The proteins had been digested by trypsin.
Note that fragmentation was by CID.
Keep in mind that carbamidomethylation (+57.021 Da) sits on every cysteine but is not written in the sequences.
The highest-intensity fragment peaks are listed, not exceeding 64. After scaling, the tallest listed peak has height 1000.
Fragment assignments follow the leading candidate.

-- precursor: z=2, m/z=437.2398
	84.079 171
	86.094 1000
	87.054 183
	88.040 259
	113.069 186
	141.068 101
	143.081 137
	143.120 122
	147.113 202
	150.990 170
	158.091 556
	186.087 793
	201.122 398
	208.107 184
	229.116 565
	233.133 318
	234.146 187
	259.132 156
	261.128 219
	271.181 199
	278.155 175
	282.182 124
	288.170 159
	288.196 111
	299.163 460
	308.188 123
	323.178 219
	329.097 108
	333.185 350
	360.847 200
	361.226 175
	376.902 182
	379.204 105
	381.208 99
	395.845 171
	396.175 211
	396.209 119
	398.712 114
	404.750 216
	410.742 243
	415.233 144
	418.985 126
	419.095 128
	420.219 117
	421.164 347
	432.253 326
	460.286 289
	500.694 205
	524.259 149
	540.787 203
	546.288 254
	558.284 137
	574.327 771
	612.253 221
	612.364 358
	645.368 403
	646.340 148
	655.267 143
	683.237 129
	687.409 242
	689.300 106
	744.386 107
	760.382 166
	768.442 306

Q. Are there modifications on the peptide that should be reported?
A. No modifications to list.

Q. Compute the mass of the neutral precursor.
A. 872.465 Da, which is the difference m/z − 1.00728 multiplied by 2.

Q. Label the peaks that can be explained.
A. {"333.185": "y3", "432.253": "y4", "645.368": "y6", "760.382": "y7", "229.116": "b2", "158.091": "y1-NH3", "201.122": "a2", "86.094": "imm L/I", "87.054": "imm N", "88.040": "imm D"}

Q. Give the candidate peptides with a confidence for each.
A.
1) LDVNVGTR - 95%

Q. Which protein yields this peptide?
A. Gas vesicle ATPase GvpN (gvpN, Q02239), residues 283 to 290.

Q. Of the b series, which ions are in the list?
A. b2.

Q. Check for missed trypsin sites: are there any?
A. None present.

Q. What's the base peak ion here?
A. At m/z 86.094 the ion is imm L/I, which denotes the immonium ion of leucine or isoleucine.